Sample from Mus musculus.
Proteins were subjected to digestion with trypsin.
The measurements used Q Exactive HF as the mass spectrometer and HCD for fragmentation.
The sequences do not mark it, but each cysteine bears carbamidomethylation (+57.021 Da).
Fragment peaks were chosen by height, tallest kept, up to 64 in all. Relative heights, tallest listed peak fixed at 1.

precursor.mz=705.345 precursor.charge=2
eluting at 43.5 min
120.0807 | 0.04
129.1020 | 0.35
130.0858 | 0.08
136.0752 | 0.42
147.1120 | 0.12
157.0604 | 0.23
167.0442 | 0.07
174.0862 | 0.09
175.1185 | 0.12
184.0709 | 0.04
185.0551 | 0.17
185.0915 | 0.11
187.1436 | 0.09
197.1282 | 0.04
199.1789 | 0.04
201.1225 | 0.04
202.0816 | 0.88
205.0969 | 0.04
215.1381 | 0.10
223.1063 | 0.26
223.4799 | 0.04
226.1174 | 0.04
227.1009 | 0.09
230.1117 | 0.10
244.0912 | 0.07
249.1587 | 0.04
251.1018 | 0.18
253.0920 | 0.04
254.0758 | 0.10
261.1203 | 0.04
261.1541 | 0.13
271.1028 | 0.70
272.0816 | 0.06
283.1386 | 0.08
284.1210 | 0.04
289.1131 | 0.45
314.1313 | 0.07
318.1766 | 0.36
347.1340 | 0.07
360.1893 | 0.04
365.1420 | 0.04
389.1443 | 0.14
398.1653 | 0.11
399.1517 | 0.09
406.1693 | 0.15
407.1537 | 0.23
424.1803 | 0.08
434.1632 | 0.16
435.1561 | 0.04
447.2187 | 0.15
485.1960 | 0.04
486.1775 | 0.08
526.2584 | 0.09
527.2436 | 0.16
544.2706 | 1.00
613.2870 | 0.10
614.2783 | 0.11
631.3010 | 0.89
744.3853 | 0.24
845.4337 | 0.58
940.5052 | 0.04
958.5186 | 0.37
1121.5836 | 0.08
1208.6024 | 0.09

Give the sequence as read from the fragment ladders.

Precursor: m/z 705.345; charge: 2+; neutral mass: 1408.675 Da.

Take water plus a proton (19.018) as the start and read the y series from the C-terminus:
y1 147.1120: +128.0942 = K
y2 261.1541: +114.0421 = N
y3 318.1766: +57.0225 = G
y4 447.2187: +129.0421 = E
y5 544.2706: +97.0519 = P
y6 631.3010: +87.0304 = S
y7 744.3853: +113.0843 = L/I
y8 845.4337: +101.0484 = T
y9 958.5186: +113.0849 = L/I
y10 1121.5836: +163.0650 = Y
y11 1208.6024: +87.0188 = S
Last y ion to MH+: 201.08 = a gap that may be N + S (this step gives no order)

b series from the N-terminal end, starting value H+ (1.007):
b2 202.0816: +201.0743 = a gap that may be N + S (this step gives no order)
b3 289.1131: +87.0315 = S

These singly charged ions give only part of the sequence: [201.0743]SYLTLSPEGNK. Any L could be I.

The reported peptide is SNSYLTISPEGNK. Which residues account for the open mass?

201.0743 = SN (calculated 201.075)
The peptide's calculated mass is 1408.683 Da.

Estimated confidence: 99%
Fragment assignments:
ion	m/z
y1-H2O	129.1020
y1-NH3	130.0858
imm(Y)	136.0752
y1	147.1120
a2	174.0862
b2-H2O	184.0709
b2-NH3	185.0551
internal SP	185.0915
internal LT-CO	187.1436
internal LT-H2O	197.1282
internal IS	201.1225
b2	202.0816
internal LT	215.1381
internal SY-CO	223.1063
internal PE	227.1009
internal SY	251.1018
a3	261.1203
y2	261.1541
b3-H2O	271.1028
internal PEG	284.1210
b3	289.1131
internal SPE	314.1313
y3	318.1766
internal NSY-H2O	347.1340
internal NSY	365.1420
internal PEGN	398.1653
b4-H2O	434.1632
y4	447.2187
y5-H2O	526.2584
y5-NH3	527.2436
y5	544.2706
y6-H2O	613.2870
y6-NH3	614.2783
y6	631.3010
y7	744.3853
y8	845.4337
y9-H2O	940.5052
y9	958.5186
y10	1121.5836
y11	1208.6024